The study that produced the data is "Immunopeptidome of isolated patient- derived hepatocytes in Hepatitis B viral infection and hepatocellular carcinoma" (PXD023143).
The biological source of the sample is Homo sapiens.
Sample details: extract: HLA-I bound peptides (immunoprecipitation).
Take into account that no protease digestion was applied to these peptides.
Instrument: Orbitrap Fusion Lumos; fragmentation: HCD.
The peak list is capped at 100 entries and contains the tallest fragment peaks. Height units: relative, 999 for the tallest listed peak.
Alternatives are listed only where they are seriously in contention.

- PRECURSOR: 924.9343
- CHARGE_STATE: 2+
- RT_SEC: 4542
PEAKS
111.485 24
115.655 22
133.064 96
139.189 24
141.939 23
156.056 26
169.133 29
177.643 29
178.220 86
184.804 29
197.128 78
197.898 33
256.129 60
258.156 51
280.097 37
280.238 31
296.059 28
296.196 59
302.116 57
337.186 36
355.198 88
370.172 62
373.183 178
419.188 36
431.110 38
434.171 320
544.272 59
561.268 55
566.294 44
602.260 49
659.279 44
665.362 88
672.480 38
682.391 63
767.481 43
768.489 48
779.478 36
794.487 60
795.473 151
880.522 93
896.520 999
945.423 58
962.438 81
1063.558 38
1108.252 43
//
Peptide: SAPVVPSSFNFGGPAPGM[Oxidation]N
Estimated confidence: fairly confident, 90%
Competing matches: none close
Mods: oxidation on M18
Elemental formula: C82H121N21O26S
Cleavages seen: 6 of 18
Protein match: Importin-7 (IPO7, O95373)
Neutral mass: 1847.854 Da
Peak identities: y4+ 434.171; b4+ 355.198; y4-CH4SO+ 370.172; b3+ 256.129; y6+ 602.260; y7+ 659.279; y2+ 280.097; b4-H2O+ 337.186